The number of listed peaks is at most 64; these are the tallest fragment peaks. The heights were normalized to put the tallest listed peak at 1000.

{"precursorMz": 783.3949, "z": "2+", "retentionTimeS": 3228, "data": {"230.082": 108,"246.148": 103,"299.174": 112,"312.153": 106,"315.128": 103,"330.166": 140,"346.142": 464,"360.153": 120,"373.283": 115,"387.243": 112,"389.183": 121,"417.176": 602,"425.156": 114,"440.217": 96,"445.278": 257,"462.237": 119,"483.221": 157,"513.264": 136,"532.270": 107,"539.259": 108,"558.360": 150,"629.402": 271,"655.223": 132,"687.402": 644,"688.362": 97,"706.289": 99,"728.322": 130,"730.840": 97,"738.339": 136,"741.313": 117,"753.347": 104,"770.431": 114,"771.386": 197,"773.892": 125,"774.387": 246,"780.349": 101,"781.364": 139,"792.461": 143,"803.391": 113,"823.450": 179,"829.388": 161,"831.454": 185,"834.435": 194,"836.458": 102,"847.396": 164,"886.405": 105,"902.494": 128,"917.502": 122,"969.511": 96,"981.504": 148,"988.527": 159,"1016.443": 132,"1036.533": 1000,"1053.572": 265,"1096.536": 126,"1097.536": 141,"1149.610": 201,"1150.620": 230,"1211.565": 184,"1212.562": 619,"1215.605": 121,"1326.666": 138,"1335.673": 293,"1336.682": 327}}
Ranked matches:
* MVDAIDEYAIGQLK - very strong, 99%
Chemical formula: C69H112N16O23S; Matched intensity: 36%; Precursor neutral mass: 1564.775 Da; Peptide ends: one end was not made by the enzyme; Stretches of unproven order: M1-V2, D6-E7, G11-K14
Labelled peaks:
  346.142 b3
  389.183 a4
  417.176 b4
  445.278 y4
  558.360 y5
  629.402 y6
  774.387 prec-H2O²⁺
  792.461 y7
  1036.533 y9
  1149.610 y10
  1150.620 y10 13C
  1335.673 y12
  1336.682 y12 13C

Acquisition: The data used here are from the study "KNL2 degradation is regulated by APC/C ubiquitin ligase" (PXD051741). Species sampled: Arabidopsis thaliana. Sample conditions: extract: IgG bead affinity purification, in-gel tryptic digest. The digesting enzyme was trypsin. The instrument used was maXis.